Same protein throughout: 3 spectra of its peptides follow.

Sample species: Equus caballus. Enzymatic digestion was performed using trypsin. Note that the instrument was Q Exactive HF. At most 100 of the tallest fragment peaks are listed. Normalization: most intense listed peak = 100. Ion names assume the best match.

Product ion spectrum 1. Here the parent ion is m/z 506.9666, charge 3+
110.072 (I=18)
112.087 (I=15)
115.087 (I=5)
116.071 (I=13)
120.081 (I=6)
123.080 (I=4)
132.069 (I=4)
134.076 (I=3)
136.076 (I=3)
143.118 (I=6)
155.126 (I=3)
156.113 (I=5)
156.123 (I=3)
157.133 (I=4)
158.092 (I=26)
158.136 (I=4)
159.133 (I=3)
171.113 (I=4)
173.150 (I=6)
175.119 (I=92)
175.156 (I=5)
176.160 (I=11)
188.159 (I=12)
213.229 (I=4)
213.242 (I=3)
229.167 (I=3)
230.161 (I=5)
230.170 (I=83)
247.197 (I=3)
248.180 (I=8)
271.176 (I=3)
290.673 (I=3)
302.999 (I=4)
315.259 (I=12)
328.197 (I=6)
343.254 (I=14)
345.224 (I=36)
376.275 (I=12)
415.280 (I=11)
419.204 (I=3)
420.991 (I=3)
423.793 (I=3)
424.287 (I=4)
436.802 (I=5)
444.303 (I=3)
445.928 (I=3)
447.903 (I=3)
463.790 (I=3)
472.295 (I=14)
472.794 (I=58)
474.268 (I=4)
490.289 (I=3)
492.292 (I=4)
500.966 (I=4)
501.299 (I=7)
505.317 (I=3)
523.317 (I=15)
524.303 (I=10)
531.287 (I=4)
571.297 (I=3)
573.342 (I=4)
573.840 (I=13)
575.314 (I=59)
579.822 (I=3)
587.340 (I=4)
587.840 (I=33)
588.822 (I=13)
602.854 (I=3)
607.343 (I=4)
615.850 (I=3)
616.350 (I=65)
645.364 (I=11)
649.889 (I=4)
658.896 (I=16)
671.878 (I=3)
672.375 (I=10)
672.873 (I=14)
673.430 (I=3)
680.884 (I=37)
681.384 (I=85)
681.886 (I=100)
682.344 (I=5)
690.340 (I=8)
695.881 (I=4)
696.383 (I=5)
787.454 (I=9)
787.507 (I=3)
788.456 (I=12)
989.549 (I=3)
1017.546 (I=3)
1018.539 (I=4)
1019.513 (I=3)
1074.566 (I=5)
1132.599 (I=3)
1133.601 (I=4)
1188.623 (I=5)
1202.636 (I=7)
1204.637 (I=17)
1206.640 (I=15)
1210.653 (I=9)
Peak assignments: 112.087 Imm-R-NH3 | 143.118 internal-GL-CO | 158.092 y1-NH3 | 171.113 internal-GL | 175.119 y1 | 230.170 intact tag | 271.176 y2-NH3 | 315.259 a1 | 328.197 y3-NH3 | 343.254 b1 | 345.224 y3 | 415.280 b3(2+) | 444.303 a2 | 463.790 b4-H2O(2+) | 472.295 b2 | 472.794 b4(2+) | 474.268 y4 | 500.966 parent-H2O(3+) | 523.317 b5(2+) | 524.303 y7(2+) | 575.314 y5 | 579.822 y8-H2O(2+) | 587.840 b6(2+) | 588.822 y8(2+) | 607.343 b7-H2O(2+) | 616.350 b7(2+) | 690.340 y6
Rank 1: [TMT6plex]-LEK[TMT6plex]DTEGLR
Chance of being right: 99%

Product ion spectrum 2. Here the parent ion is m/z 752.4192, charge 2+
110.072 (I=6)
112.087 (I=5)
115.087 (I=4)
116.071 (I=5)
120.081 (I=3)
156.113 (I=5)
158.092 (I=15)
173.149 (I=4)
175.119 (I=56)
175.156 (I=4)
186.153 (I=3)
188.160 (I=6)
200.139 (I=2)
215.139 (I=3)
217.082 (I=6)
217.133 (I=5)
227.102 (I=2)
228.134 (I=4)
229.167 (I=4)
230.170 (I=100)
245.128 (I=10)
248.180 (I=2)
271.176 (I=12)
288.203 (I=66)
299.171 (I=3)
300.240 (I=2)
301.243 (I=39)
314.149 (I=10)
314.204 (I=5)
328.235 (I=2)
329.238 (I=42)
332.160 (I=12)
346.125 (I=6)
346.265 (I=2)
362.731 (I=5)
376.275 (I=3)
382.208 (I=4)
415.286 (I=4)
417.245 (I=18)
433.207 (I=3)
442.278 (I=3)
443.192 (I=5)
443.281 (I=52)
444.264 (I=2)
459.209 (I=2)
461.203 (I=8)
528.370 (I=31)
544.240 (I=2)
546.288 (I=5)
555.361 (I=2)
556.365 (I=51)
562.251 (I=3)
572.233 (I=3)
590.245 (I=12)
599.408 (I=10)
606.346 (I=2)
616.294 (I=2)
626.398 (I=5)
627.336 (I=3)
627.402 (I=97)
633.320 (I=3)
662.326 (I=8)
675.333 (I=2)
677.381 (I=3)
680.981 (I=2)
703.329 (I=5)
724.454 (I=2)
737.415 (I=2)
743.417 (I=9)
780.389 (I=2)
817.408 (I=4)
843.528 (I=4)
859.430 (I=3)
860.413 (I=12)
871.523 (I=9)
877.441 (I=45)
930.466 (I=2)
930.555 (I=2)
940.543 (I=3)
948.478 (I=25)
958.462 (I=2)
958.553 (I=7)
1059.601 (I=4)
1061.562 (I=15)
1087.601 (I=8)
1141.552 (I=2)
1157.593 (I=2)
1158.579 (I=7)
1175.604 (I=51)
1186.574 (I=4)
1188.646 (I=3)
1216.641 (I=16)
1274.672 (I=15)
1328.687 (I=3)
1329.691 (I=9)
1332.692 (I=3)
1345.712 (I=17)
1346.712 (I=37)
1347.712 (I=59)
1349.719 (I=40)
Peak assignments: 112.087 Imm-R-NH3 | 120.081 Imm-F | 158.092 y1-NH3 | 175.119 y1 | 200.139 internal-NL-CO | 217.082 internal-SE | 217.133 internal-PF-CO | 228.134 internal-NL | 230.170 intact tag | 245.128 internal-PF | 271.176 y2-NH3 | 288.203 y2 | 299.171 internal-NLA | 301.243 a1 | 314.149 internal-PFS-H2O | 329.238 b1 | 332.160 internal-PFS | 346.125 internal-SEE | 415.286 a2 | 417.245 y3 | 443.281 b2 | 459.209 internal-SEEL | 461.203 internal-PFSE | 528.370 a3 | 546.288 y4 | 556.365 b3 | 590.245 internal-PFSEE | 599.408 a4 | 616.294 y5-NH3 | 627.402 b4 | 633.320 y5 | 703.329 internal-PFSEEL | 724.454 b5 | 743.417 parent-H2O(2+) | 780.389 y6 | 843.528 a6 | 859.430 y7-H2O | 860.413 y7-NH3 | 871.523 b6 | 877.441 y7 | 930.466 y8-H2O | 930.555 a7 | 940.543 b7-H2O | 948.478 y8 | 958.553 b7 | 1059.601 a8 | 1061.562 y9 | 1087.601 b8 | 1157.593 y10-H2O | 1158.579 y10-NH3 | 1175.604 y10 | 1188.646 a9 | 1216.641 b9
Rank 1: [TMT6plex]-VNLAPFSEELR
Chance of being right: 99%

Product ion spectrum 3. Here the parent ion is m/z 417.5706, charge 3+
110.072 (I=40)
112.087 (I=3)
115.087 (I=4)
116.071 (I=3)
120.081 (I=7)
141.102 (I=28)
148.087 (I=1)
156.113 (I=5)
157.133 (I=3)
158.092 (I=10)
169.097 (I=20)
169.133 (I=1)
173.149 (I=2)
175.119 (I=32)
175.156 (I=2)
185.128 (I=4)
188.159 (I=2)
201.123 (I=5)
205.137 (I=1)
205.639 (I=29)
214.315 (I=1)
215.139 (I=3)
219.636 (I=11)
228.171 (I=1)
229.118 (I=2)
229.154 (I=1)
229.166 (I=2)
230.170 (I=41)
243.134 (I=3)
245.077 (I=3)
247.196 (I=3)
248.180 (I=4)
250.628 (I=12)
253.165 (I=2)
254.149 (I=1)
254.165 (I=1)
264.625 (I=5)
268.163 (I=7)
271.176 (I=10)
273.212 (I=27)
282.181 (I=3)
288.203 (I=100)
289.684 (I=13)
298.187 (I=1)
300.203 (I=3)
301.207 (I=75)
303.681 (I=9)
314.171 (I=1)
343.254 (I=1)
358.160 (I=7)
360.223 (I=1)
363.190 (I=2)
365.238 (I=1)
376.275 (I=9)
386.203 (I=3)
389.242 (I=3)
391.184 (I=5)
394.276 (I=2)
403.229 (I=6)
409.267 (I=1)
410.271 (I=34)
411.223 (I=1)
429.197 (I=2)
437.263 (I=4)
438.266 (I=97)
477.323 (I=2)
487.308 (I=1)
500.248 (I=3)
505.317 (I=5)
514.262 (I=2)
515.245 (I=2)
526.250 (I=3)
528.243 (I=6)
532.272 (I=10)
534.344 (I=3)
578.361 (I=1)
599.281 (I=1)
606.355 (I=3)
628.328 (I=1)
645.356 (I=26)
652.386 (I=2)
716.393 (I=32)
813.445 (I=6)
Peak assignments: 110.072 Imm-H | 112.087 Imm-R-NH3 | 141.102 internal-PA-CO | 157.133 internal-AL-CO | 158.092 y1-NH3 | 169.097 internal-PA | 175.119 y1 | 185.128 internal-AL | 201.123 internal-DL-CO | 215.139 internal-LE-CO | 219.636 b2(2+) | 229.118 internal-DL | 230.170 intact tag | 243.134 internal-LE | 245.077 internal-ED | 268.163 b3(2+) | 271.176 y2-NH3 | 273.212 a1 | 282.181 internal-PAL | 288.203 y2 | 301.207 b1 | 303.681 b4(2+) | 314.171 internal-ALE | 358.160 internal-LED | 360.223 b5(2+) | 386.203 y3-NH3 | 403.229 y3 | 410.271 a2 | 411.223 internal-PALE | 429.197 internal-ALED | 438.266 b2 | 514.262 y4-H2O | 515.245 y4-NH3 | 526.250 internal-PALED | 532.272 y4 | 578.361 a4 | 606.355 b4 | 628.328 y5-NH3 | 645.356 y5 | 716.393 y6 | 813.445 y7
Rank 1: [TMT6plex]-AHPALEDLR
Chance of being right: 99%

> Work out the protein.
Apolipoprotein A-I (APOA1, A0A9L0RR06).

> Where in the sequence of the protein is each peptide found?
LEKDTEGLR (98-106), VNLAPFSEELR (169-179), AHPALEDLR (215-223).

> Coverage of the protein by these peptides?
The covered part amounts to 29 of 251 residues (12%).